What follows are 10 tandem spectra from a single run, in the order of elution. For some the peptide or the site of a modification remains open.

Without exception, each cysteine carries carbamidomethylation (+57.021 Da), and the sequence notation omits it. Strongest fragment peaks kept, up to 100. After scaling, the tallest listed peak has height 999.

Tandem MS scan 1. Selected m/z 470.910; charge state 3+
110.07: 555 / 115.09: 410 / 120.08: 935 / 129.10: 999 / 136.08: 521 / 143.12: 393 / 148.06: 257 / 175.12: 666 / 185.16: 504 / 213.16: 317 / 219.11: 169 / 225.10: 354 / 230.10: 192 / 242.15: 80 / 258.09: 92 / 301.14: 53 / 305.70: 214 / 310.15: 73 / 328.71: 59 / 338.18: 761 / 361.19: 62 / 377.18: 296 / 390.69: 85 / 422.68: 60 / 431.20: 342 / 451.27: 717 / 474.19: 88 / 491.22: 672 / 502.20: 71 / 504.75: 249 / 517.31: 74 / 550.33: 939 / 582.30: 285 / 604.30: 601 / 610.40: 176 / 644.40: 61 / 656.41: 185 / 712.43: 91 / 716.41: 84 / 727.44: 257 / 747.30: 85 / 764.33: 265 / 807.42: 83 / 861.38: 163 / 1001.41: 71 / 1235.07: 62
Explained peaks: 175.12 (y1) | 377.18 (y3) | 491.22 (y4) | 604.30 (y5) | 764.33 (y6) | 431.20 (y7 2+) | 225.10 (b2) | 338.18 (b3) | 451.27 (b4) | 550.33 (b5) | 807.42 (b7) | 474.19 (y4-NH3) | 747.30 (y6-NH3) | 185.16 (IV-CO internal) | 213.16 (IV internal) | 230.10 (PC-CO internal) | 258.09 (PC internal) | 110.07 (H immonium)
Best hit: SHLIVPCLNSDR
Posterior probability: 99%

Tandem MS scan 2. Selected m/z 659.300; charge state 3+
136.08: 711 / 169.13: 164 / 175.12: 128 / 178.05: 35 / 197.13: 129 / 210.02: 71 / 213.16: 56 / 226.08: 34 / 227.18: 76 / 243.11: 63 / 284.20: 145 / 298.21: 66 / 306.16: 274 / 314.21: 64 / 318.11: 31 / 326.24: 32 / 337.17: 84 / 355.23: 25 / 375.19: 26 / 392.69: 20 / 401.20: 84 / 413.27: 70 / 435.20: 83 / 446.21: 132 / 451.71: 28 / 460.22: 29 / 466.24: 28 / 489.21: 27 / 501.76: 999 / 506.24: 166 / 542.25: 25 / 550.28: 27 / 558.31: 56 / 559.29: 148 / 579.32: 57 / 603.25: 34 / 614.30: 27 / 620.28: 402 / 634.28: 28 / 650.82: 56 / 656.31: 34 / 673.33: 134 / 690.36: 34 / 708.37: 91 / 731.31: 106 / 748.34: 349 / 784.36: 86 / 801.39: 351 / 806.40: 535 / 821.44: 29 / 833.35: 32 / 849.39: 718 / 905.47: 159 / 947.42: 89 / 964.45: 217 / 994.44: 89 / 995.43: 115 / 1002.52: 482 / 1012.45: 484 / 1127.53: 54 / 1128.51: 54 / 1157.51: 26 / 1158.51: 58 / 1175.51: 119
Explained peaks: 175.12 (y1) | 306.16 (y2) | 435.20 (y3) | 506.24 (y4) | 620.28 (y5) | 748.34 (y6) | 849.39 (y7) | 1012.45 (y8) | 1175.51 (y9) | 446.21 (b4) | 559.29 (b5) | 673.33 (b6) | 337.17 (b6 2+) | 801.39 (b7) | 401.20 (b7 2+) | 964.45 (b8) | 1127.53 (b9) | 489.21 (y4-NH3) | 603.25 (y5-NH3) | 731.31 (y6-NH3) | 994.44 (y8-H2O) | 995.43 (y8-NH3) | 1157.51 (y9-H2O) | 542.25 (b5-NH3) | 656.31 (b6-NH3) | 784.36 (b7-NH3) | 392.69 (b7-NH3 2+) | 947.42 (b8-NH3) | 243.11 (NQ internal) | 318.11 (MAD internal) | 136.08 (Y immonium)
Best hit: KMADLNQYYTQNAEMR
Posterior probability: 90%

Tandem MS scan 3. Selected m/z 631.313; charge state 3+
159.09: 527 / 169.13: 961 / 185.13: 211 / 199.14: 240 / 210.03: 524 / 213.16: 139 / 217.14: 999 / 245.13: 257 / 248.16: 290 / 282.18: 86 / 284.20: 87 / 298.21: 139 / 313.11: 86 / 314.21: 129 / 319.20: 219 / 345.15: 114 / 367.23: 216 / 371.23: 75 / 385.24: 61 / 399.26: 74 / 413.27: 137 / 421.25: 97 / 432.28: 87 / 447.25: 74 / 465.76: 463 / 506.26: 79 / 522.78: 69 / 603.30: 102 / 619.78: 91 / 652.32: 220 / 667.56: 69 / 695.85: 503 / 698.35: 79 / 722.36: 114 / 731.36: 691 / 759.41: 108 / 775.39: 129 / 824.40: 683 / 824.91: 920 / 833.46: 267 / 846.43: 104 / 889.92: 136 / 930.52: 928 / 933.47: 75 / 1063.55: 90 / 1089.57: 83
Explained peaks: 248.16 (y2) | 319.20 (y3) | 432.28 (y4) | 775.39 (y7) | 1089.57 (y10) | 652.32 (y12 2+) | 695.85 (y13 2+) | 731.36 (y14 2+) | 824.40 (y15 2+) | 889.92 (y16 2+) | 245.13 (b2) | 722.36 (y14-H2O 2+) | 217.14 (a2) | 185.13 (IA internal) | 345.15 (WAS internal) | 159.09 (W immonium) | 824.91 (y15 2+ M+1)
Best hit: IMWASVDADKNNDIATK
Posterior probability: 99%

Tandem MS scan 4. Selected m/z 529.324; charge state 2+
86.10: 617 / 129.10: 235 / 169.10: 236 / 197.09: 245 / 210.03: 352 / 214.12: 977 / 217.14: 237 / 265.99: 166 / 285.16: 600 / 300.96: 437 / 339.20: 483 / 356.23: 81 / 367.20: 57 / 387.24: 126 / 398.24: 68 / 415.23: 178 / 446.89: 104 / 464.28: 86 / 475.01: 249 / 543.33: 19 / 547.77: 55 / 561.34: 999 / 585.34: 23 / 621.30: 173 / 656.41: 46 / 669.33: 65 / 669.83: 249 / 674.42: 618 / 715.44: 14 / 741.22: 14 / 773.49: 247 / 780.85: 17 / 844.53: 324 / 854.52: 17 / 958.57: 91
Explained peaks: 464.28 (y4) | 561.34 (y5) | 674.42 (y6) | 773.49 (y7) | 844.53 (y8) | 958.57 (y9) | 214.12 (b2) | 285.16 (b3) | 129.10 (y1-H2O) | 197.09 (b2-NH3) | 367.20 (b4-NH3) | 398.24 (NAVL internal) | 415.23 (LPGF internal) | 86.10 (L/I immonium)
Best hit: VNAVLPGFIK
Posterior probability: 99%

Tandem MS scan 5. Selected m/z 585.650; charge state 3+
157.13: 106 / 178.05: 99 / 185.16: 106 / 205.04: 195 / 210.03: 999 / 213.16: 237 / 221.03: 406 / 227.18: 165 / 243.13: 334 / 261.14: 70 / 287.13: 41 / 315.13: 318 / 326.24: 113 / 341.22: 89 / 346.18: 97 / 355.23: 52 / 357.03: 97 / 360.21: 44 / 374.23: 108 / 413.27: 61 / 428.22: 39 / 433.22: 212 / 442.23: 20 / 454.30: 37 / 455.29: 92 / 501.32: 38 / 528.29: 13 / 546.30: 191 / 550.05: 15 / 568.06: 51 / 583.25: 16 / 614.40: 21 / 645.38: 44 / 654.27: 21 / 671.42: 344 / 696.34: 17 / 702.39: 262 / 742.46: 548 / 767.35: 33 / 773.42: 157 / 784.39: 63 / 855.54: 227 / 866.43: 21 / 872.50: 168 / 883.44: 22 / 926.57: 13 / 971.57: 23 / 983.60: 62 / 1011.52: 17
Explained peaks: 346.18 (y3) | 433.22 (y4) | 546.30 (y5) | 702.39 (y7) | 773.42 (y8) | 872.50 (y9) | 971.57 (y10) | 784.39 (b7) | 528.29 (y5-H2O) | 654.27 (b6-NH3) | 767.35 (b7-NH3) | 866.43 (b8-NH3) | 157.13 (a2) | 341.22 (AGVL internal)
Best hit: AIEENNLVVAGVLSGNR
Posterior probability: 99%

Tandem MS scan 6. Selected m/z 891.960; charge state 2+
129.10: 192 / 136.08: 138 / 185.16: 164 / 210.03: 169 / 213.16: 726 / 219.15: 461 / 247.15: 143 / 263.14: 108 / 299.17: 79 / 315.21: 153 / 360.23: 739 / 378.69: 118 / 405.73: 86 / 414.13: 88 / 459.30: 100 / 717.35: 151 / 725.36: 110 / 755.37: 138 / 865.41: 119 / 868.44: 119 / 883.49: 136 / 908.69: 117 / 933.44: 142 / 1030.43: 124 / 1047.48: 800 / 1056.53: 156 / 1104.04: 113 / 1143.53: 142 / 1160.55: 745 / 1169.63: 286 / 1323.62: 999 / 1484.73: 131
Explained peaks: 717.35 (y6) | 933.44 (y8) | 1047.48 (y9) | 1160.55 (y10) | 1323.62 (y11) | 213.16 (b2) | 360.23 (b3) | 459.30 (b4) | 1030.43 (y9-NH3) | 1143.53 (y10-NH3) | 185.16 (a2) | 219.15 (FV-CO internal) | 247.15 (FV internal) | 263.14 (VY internal) | 136.08 (Y immonium)
Best hit: VLFVYINTDVEENAR via the M+1 peak
Posterior probability: 90%

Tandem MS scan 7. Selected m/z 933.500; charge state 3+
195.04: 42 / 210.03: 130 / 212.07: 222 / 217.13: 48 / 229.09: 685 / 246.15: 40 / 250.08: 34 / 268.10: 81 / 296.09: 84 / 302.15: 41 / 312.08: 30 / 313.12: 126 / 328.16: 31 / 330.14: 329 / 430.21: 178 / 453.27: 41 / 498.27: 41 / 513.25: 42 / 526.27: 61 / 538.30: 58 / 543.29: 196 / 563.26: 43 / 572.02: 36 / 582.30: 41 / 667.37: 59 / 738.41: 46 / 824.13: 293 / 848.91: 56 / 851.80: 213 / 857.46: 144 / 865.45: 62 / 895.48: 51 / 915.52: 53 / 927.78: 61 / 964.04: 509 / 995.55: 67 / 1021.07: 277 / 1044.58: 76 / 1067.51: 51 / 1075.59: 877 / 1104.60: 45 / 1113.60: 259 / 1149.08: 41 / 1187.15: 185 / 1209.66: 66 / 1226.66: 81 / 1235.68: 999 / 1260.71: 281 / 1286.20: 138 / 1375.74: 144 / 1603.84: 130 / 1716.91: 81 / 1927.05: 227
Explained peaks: 246.15 (y2) | 865.45 (y8) | 1075.59 (y10) | 538.30 (y10 2+) | 1260.71 (y12) | 1375.74 (y13) | 1603.84 (y15) | 1716.91 (y16) | 915.52 (y17 2+) | 1927.05 (y18) | 964.04 (y18 2+) | 895.48 (y25 3+) | 229.09 (b2) | 330.14 (b3) | 1104.60 (y21-NH3 2+) | 1226.66 (y23-NH3 2+) | 212.07 (b2-NH3) | 313.12 (b3-NH3) | 302.15 (a3) | 430.21 (PFGQ internal) | 453.27 (PILE internal) | 543.29 (PFGQL internal) | 667.37 (PILEVD internal)
Best hit: NNTPFGQLPILEVDGKPLGQSYAIAR
Posterior probability: 90%

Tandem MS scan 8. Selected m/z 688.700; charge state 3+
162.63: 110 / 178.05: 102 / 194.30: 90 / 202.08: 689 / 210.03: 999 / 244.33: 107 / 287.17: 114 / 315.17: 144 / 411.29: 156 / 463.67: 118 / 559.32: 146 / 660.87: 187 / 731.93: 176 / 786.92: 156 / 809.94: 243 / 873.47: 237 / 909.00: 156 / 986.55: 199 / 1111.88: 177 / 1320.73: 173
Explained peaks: 559.32 (y5) | 873.47 (y8) | 986.55 (y9) | 809.94 (y15 2+) | 202.08 (b2) | 315.17 (b3) | 287.17 (a3)
Best hit: SNLMDAISFVLGEKPSSLR
Posterior probability: 90%

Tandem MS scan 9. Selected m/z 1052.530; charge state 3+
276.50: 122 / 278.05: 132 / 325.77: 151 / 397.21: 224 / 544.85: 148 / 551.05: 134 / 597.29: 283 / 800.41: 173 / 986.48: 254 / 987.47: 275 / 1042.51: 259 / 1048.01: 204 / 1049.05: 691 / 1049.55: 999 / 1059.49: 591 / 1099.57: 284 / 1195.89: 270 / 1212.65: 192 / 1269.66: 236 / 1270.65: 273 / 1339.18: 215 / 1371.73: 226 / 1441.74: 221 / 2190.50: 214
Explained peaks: 397.21 (y3) | 597.29 (y5) | 986.48 (y8) | 1099.57 (y9) | 1212.65 (y10) | 1269.66 (y11) | 1441.74 (y13) | 1049.05 (y19 2+) | 1059.49 (b10) | 987.47 (y8 M+1) | 1049.55 (y19 2+ M+1)
Best hit: SVKEQDGSDLPPLGQYATGILFLEAESYK
Posterior probability: 90%

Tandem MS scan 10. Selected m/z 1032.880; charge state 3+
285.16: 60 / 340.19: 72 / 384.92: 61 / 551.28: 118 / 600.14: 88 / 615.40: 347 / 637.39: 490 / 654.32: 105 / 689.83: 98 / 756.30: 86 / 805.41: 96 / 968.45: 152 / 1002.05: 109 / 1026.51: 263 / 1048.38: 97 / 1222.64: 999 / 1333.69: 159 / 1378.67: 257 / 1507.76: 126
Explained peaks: 551.28 (y4) | 1026.51 (y8) | 1222.64 (y10) | 805.41 (b8) | 968.45 (b9) | 1378.67 (b13) | 1333.69 (y11-NH3) | 285.16 (GVQ internal) | 340.19 (PEI internal)
Best hit: FDGILGMAYPEIAVLGVQPVFNTLFEQK
Posterior probability: 60%

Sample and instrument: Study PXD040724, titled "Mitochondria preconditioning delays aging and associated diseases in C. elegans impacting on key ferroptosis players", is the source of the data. Organism: Caenorhabditis elegans. The study asks whether mild iron depletion, through frataxin silencing or the iron chelator bipyridine, protects C. elegans against hypoxia-, age- and proteotoxicity-induced neuromuscular decline, possibly by counteracting ferroptosis. Proteomics of worm lysates was used to examine the mechanism. About 4000 worms per sample lysed with a TissueLyser II, in-solution tryptic digestion, micro-SPE clean-up, LC-MS/MS on a Q Exactive. Recorded for this sample: material: whole worms; extract: tryptic digest of worm lysate. The digestion used trypsin. These spectra were measured on Q Exactive.